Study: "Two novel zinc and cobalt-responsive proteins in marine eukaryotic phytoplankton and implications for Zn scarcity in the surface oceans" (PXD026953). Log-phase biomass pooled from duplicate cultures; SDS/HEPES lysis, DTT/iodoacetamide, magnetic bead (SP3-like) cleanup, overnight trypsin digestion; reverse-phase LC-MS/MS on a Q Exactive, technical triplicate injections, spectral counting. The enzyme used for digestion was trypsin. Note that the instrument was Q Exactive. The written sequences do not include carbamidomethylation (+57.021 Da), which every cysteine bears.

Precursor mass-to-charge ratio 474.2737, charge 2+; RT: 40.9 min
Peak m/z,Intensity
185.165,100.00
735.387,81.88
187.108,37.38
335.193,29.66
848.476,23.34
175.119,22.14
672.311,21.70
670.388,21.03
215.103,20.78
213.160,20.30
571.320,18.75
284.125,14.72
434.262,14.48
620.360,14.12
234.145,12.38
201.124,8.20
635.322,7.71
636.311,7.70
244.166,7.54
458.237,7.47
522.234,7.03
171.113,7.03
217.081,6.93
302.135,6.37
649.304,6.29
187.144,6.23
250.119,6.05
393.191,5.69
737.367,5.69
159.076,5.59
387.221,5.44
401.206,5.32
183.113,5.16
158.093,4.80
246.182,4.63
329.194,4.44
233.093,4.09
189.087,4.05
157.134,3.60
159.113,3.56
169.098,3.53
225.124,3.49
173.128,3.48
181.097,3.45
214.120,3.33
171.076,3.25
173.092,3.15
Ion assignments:
y2 +SK: 234.145
y3 +T: 335.193
y4 +V: 434.262
y6 +SV: 620.360
y7 +D: 735.387
y8 +L: 848.476
b2 +VL: 213.160
a2: 185.165
internal-SV-CO: 159.113
internal-SV-H2O: 169.098
internal-TS-H2O: 171.076
internal-VT-CO: 173.128
internal-VT-H2O: 183.113
internal-SV: 187.108
internal-TS: 189.087
internal-VT: 201.124
internal-DSV-H2O: 284.125
internal-DSV: 302.135
internal-DSVV: 401.206
Best hit: VLDSVVTSK
P(correct): 0.99
Modifications: none | Chemical formula: C41H74N10O15 | Mass error: -0.7 ppm | Observed mass: 946.533 Da | Order not shown by the fragments: S4-V5, S8-K9